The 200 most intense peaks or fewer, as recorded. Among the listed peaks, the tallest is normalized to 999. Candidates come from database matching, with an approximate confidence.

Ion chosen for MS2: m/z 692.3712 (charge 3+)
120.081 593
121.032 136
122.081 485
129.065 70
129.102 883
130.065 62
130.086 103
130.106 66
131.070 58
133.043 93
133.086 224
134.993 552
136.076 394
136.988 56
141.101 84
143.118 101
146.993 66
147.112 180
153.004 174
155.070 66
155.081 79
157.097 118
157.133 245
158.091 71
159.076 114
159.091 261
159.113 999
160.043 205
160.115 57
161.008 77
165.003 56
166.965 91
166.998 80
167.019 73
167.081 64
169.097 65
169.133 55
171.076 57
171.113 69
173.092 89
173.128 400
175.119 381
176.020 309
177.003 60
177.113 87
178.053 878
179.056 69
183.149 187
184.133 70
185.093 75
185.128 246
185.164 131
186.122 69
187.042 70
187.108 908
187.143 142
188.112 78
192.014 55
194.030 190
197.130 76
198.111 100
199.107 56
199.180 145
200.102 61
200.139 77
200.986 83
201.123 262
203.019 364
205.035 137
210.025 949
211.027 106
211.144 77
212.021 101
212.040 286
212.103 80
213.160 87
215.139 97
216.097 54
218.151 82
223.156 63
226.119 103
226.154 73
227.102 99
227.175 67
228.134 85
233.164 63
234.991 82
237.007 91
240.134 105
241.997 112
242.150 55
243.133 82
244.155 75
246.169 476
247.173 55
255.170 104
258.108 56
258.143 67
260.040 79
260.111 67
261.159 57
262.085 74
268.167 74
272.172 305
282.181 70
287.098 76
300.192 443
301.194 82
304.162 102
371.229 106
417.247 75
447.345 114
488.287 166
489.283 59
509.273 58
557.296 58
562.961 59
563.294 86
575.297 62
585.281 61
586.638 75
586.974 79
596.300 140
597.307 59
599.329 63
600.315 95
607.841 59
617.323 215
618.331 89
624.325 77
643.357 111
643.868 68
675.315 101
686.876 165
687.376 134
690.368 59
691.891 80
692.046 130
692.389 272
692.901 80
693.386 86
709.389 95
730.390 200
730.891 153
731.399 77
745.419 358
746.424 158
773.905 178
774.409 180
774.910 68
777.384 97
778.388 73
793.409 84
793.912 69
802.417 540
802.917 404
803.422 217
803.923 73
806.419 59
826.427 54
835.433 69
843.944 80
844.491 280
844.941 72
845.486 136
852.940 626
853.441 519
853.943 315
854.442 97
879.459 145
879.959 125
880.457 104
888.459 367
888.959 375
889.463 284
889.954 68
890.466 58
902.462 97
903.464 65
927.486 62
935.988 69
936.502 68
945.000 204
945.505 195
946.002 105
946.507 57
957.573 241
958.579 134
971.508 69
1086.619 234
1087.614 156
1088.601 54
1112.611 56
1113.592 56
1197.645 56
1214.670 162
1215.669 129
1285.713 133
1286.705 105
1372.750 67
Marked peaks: 158.091 y1-NH3, 159.113 a2, 160.115 a2+i, 169.097 b2-H2O, 175.119 y1, 187.108 b2, 188.112 b2+i, 282.181 b3-H2O, 300.192 b3, 301.194 b3+i, 304.162 y2, 371.229 b4, 417.247 y3, 488.287 y4, 599.329 y10-NH3²⁺, 607.841 y10²⁺, 617.323 y5, 618.331 y5+i, 643.357 y11²⁺, 686.876 y12²⁺, 687.376 y12²⁺+i, 730.390 y13²⁺, 730.891 y13²⁺+i, 731.399 y13²⁺+2i, 745.419 y6, 746.424 y6+i, 773.905 y14²⁺, 774.409 y14²⁺+i, 774.910 y14²⁺+2i, 793.409 y15-H2O²⁺, 793.912 y15-H2O²⁺+i, 802.417 y15²⁺, 802.917 y15²⁺+i, 803.422 y15²⁺+2i, 803.923 y15²⁺+3i, 843.944 y16-H2O²⁺, 844.491 y7, 852.940 y16²⁺, 853.441 y16²⁺+i, 853.943 y16²⁺+2i, 854.442 y16²⁺+3i, 879.459 y17-H2O²⁺, 879.959 y17-H2O²⁺+i, 880.457 y17-H2O²⁺+2i, 888.459 y17²⁺, 888.959 y17²⁺+i, 889.463 y17²⁺+2i, 935.988 y18-H2O²⁺, 945.000 y18²⁺, 945.505 y18²⁺+i, 946.002 y18²⁺+2i, 946.507 y18²⁺+3i, 957.573 y8, 958.579 y8+i, 1086.619 y9, 1087.614 y9+i, 1197.645 y10-NH3, 1214.670 y10, 1215.669 y10+i, 1285.713 y11, 1286.705 y11+i, 1372.750 y12
Peptide: SVLATGSSSAQELVKEALER (confident, 99%)
Mods: none | Molecular formula: C87H151N25O33 | Error: +0.6 ppm | Source protein: Ras-associating and dilute domain-containing protein (Radil, Q69Z89) | Measured neutral mass: 2074.092 Da | Residues whose order the peaks leave open: S1-V2

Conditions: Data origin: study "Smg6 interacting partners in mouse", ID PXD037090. The sample was prepared from Mus musculus. Conditions of this sample: material: testis lysate; treatment: immunoprecipitation with anti-SMG7. The sample was digested using trypsin. Instrument: LTQ Orbitrap Elite, HCD.